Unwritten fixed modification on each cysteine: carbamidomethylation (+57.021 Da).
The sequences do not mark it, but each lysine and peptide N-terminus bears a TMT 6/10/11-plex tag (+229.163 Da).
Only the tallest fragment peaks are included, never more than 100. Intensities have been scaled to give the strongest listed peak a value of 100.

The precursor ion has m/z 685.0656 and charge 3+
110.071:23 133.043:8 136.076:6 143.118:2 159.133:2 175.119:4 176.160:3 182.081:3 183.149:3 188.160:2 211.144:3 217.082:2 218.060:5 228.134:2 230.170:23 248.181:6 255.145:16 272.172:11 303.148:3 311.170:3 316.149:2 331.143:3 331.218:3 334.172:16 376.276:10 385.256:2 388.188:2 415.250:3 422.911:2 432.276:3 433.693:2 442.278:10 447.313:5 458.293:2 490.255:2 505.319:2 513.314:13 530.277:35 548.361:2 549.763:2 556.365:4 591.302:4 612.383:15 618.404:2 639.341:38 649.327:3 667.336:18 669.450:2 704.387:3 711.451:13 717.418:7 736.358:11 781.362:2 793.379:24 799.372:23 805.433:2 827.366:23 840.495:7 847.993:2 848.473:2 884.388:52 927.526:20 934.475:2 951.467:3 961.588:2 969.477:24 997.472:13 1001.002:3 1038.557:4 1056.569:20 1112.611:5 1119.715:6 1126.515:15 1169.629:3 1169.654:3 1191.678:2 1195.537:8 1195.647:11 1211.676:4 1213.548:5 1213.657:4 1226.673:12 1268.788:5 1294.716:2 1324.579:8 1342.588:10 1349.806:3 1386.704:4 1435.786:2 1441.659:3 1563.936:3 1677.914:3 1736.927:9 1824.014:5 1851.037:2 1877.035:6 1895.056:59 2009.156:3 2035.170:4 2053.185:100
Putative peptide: EMTLTEGSKLEK (confidence 0.90)
PTMs: only the fixed ones; Molecular formula: C81[13C]12H160N17[15N]3O28S; Explained intensity: 19%; Species: Homo sapiens; Peptide ends: one end was not made by the enzyme; Order not fixed by the main ion series: G7-K9
Assigned peaks:
| m/z | ion |
|---|---|
| 230.170 | intact tag |
| 331.218 | a1+ |
| 376.276 | y1+ |
| 490.255 | b2+ |
| 505.319 | y2+ |
| 591.302 | b3+ |
| 618.404 | y3+ |
| 704.387 | b4+ |
| 805.433 | b5+ |
| 847.993 | y11++ |
| 934.475 | b6+ |
| 1119.715 | y6+ |
| 1349.806 | y8+ |
| 1435.786 | b9+ |
| 1563.936 | y10+ |
| 1677.914 | b11+ |
| 2053.185 | precursor+ |

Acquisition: Species sampled: Homo sapiens. The sample: material: esophageal biopsy; multiplexed: Barrett's esophagus, paired adjacent normal and non-Barrett's control biopsies. The proteins underwent trypsin digestion. Mass spectrometer used: Q Exactive HF-X. Fragment m/z values are singly charged equivalents where a charge could be assigned, and as recorded otherwise.